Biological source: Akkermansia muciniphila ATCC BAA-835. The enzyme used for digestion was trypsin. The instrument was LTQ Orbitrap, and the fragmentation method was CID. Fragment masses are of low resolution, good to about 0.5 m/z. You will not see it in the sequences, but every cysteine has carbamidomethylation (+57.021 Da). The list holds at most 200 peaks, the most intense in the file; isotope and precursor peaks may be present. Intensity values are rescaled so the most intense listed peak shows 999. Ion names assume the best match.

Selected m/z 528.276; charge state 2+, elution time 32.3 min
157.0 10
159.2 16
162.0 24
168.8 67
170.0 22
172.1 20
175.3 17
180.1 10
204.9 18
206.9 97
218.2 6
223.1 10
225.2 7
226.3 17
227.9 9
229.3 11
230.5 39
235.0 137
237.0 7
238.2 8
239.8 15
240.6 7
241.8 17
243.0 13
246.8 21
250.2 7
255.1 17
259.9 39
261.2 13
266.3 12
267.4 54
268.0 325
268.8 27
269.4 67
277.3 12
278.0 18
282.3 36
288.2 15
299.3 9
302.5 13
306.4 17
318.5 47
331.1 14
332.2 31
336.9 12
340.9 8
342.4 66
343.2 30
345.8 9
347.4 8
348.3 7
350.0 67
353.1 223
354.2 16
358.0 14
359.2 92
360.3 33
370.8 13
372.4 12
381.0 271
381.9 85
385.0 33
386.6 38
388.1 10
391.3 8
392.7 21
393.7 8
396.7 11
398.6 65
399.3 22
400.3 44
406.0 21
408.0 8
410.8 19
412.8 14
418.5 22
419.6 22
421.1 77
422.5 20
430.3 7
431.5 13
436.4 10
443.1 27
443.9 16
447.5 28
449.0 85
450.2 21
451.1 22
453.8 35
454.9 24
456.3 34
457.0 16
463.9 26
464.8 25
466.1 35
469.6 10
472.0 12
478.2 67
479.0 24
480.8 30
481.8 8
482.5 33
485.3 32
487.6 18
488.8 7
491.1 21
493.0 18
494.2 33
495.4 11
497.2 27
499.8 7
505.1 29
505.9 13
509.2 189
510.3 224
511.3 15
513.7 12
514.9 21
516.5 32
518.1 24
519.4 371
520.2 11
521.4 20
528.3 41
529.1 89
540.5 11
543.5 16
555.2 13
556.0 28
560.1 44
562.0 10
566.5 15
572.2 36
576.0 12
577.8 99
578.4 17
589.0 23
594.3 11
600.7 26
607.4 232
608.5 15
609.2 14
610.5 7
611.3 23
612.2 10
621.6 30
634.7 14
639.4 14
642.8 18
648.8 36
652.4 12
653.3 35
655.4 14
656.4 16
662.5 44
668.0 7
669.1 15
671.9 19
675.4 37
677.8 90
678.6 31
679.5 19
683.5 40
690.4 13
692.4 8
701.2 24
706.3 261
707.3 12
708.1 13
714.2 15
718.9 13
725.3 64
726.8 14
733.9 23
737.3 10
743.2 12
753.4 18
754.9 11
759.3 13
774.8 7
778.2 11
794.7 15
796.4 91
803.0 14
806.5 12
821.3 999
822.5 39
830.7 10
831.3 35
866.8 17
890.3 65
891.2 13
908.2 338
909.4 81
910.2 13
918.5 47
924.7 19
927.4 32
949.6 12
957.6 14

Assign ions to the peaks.
206.9 a2, 235.0 b2, 350.0 b3, 449.0 b4, 478.2 y4, 519.4 prec-H2O 2+, 560.1 b5-H2O, 607.4 y5, 608.5 y5 iso1, 706.3 y6, 707.3 y6 iso1, 725.3 b6, 796.4 b7, 821.3 y7, 822.5 y7 iso1, 908.2 y8

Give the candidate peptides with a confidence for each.
FSDVEFAIK - 99%